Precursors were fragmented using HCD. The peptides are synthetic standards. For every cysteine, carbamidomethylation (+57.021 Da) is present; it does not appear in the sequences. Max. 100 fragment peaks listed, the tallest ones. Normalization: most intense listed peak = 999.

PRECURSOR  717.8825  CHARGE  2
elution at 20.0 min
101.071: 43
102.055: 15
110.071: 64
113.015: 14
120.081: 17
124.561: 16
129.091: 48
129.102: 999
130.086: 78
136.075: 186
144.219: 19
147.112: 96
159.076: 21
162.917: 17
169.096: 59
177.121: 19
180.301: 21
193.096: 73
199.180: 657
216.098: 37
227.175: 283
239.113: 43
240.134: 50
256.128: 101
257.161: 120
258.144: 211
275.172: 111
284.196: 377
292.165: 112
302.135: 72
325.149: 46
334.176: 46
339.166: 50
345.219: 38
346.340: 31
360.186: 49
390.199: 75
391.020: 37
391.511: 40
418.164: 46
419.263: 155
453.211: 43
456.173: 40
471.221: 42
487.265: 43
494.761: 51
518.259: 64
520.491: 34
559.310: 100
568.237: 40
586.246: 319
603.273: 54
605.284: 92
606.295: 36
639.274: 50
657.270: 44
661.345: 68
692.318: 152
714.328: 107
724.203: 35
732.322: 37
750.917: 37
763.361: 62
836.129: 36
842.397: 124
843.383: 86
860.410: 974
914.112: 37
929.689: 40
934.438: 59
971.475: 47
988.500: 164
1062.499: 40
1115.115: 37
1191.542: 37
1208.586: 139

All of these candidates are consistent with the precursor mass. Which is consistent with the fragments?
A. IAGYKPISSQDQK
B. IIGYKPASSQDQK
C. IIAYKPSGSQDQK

B fits best. Totals of matched b and y ions: 7 for A, 14 for B and 8 for C.

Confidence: very high, 99%
Explained peaks:
101.071 immonium Q
129.102 y1-H2O
130.086 y1-NH3
136.075 immonium Y
147.112 y1
159.076 AS internal
169.096 PA internal
199.180 a2
216.098 SQ internal
227.175 b2
256.128 PAS internal
257.161 y2-H2O
258.144 y2-NH3
275.172 y2
284.196 b3
292.165 YK internal
334.176 IGY internal
390.199 y3
471.221 PASSQ internal
494.761 y9^2
518.259 y4
586.246 PASSQD internal
605.284 y5
661.345 y12^2
692.318 y6
763.361 y7
842.397 y8-H2O
843.383 y8-NH3
860.410 y8
971.475 y9-NH3
988.500 y9
1191.542 y11-NH3
1208.586 y11